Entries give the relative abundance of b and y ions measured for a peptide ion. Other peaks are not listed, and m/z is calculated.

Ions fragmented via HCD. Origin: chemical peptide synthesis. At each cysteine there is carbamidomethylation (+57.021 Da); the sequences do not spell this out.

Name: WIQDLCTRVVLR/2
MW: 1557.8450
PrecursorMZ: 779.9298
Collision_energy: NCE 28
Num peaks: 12
175.119 33 y1
288.203 5 y2
300.171 9 b2
387.271 4 y3
428.229 3 b3
486.340 7 y4
508.805 100 y8^2+
543.256 6 b4
566.319 7 y9^2+
630.348 9 y10^2+
1073.520 4 b8
1384.741 20 b11

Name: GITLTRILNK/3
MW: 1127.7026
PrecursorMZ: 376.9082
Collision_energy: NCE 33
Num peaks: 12
147.113 59 y1
171.113 27 b2
261.156 37 y2
272.160 5 b3
372.740 18 y6^2+
374.240 10 y3
429.282 25 y7^2+
479.806 55 y8^2+
487.324 5 y4
643.425 10 y5
744.473 100 y6
857.557 16 y7

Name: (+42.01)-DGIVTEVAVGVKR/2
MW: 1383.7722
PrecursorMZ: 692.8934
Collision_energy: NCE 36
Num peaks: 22
175.119 23 y1
215.066 12 b2
303.214 6 y2
315.208 1 y6^2+
328.150 100 b3
364.742 3 y7^2+
402.282 3 y3
427.219 21 b4
429.264 2 y8^2+
459.304 22 y4
479.788 8 y9^2+
528.266 5 b5
529.322 5 y10^2+
558.372 15 y5
614.375 1 y12^2+
629.409 33 y6
657.309 1 b6
728.478 29 y7
756.377 1 b7
857.520 22 y8
958.568 58 y9
1057.636 36 y10

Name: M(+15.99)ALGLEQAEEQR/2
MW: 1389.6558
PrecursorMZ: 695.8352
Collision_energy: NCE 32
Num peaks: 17
175.119 10 y1
219.080 67 b2
303.178 22 y2
332.164 66 b3
389.185 19 b4
432.220 16 y3
502.269 5 b5
561.263 16 y4
586.799 3 y10^2+
631.312 3 b6
632.300 30 y5
760.358 33 y6
889.401 51 y7
1002.485 20 y8
1059.506 100 y9
1172.591 30 y10
1243.628 6 y11

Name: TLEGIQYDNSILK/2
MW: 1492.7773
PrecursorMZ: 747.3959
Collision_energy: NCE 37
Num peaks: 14
147.113 23 y1
215.139 100 b2
260.197 37 y2
344.182 10 b3
373.281 10 y3
401.203 23 b4
460.313 20 y4
574.356 30 y5
689.383 30 y6
852.446 40 y7
980.505 23 y8
1093.589 3 y9
1150.610 17 y10
1279.653 10 y11

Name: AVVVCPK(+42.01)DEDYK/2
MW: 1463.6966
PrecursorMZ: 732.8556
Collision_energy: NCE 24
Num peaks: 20
147.113 2 y1
171.113 36 b2
270.181 73 b3
310.176 9 y2
369.250 24 b4
425.203 2 y3
468.719 8 y7^2+
529.280 13 b5
548.734 50 y8^2+
554.246 4 y4
598.269 24 y9^2+
647.803 24 y10^2+
669.273 5 y5
697.337 1 y11^2+
839.378 3 y6
936.431 100 y7
1096.462 87 y8
1155.535 1 b10
1195.530 46 y9
1294.598 14 y10

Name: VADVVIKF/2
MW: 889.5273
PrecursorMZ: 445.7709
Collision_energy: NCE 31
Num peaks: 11
166.086 19 y1
171.113 53 b2
286.140 88 b3
294.181 100 y2
385.208 70 b4
407.265 37 y3
484.277 6 b5
506.334 19 y4
605.402 11 y5
720.429 32 y6
791.466 40 y7

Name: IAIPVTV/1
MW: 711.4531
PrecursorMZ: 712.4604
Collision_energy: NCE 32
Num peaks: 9
185.128 18 b2
219.134 47 y2
298.213 6 b3
318.202 4 y3
395.265 7 b4
415.255 100 y4
494.334 16 b5
528.339 9 y5
595.381 4 b6

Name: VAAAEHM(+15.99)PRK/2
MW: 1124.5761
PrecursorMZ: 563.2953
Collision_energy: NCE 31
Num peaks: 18
147.113 7 y1
171.113 42 b2
242.150 42 b3
313.187 9 b4
342.684 11 y5^2+
400.267 34 y3
407.205 13 y6^2+
442.230 14 b5
442.724 38 y7^2+
478.243 100 y8^2+
513.761 96 y9^2+
547.302 18 y4
579.289 14 b6
684.361 51 y5
726.324 10 b7
813.404 34 y6
884.441 30 y7
955.478 35 y8

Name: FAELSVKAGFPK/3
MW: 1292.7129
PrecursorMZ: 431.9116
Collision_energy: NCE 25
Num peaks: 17
147.113 2 y1
219.113 18 b2
244.166 12 y2
324.197 3 y6^2+
348.155 4 b3
373.732 2 y7^2+
417.248 11 y8^2+
448.255 4 y4
473.790 24 y9^2+
519.293 9 y5
538.311 69 y10^2+
573.830 100 y11^2+
647.388 8 y6
746.456 4 y7
833.488 13 y8
903.493 4 b9
946.572 5 y9